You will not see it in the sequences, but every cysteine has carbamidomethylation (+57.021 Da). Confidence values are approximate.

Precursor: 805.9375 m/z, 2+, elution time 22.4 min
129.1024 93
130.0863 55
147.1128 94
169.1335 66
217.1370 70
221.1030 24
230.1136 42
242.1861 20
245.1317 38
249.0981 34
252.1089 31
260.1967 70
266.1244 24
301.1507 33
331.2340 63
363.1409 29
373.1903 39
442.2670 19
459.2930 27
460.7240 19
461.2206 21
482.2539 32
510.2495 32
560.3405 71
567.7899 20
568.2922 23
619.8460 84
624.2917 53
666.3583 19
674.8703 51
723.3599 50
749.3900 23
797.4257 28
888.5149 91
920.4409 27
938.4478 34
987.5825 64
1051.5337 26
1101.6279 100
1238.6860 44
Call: LMQHNVNTITQALK
Assignment confidence: secure
Calculated monoisotopic mass: 1609.8610 Da
Precursor error: -0.3 ppm
Intensity explained: 90%
Backbone bonds with an ion: 12 of 13
Protein: Periplasmic solute binding protein (VSAL_I1972, B6EH75)
Position in protein: 290-303
Organism: Aliivibrio salmonicida
Measured neutral mass: 1609.860 Da
Fragment matches: 129.1024: y1-H2O | 130.0863: y1-NH3 | 147.1128: y1 | 217.1370: a2 | 230.1136: int. TQ | 242.1861: y2-H2O | 245.1317: b2 | 252.1089: int. HN | 260.1967: y2 | 266.1244: int. QH | 301.1507: int. TQA | 331.2340: y3 | 373.1903: b3 | 442.2670: y4-NH3 | 459.2930: y4 | 460.7240: b8-H2O^2+ | 461.2206: b8-NH3^2+ | 482.2539: a4 | 510.2495: b4 | 560.3405: y5 | 567.7899: b10-H2O^2+ | 568.2922: b10-H2O^2+ 13C | 619.8460: y11^2+ | 624.2917: b5 | 674.8703: y12-H2O^2+ | 723.3599: b6 | 749.3900: y13^2+ | 797.4257: precursor-NH3^2+ | 888.5149: y8 | 920.4409: b8-H2O | 938.4478: b8 | 987.5825: y9 | 1051.5337: b9 | 1101.6279: y10 | 1238.6860: y11

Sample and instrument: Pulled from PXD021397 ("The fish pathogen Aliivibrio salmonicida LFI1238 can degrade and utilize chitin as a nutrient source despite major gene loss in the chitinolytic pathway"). In terms of species, the sample is from Aliivibrio salmonicida LFI1238. Experimental condition: strain: LFI1238; medium: minimal medium with 1% beta-chitin as sole carbon source; time: mid-exponential phase. Protein cleavage by trypsin. Acquisition details: instrument Q Exactive, fragmentation HCD.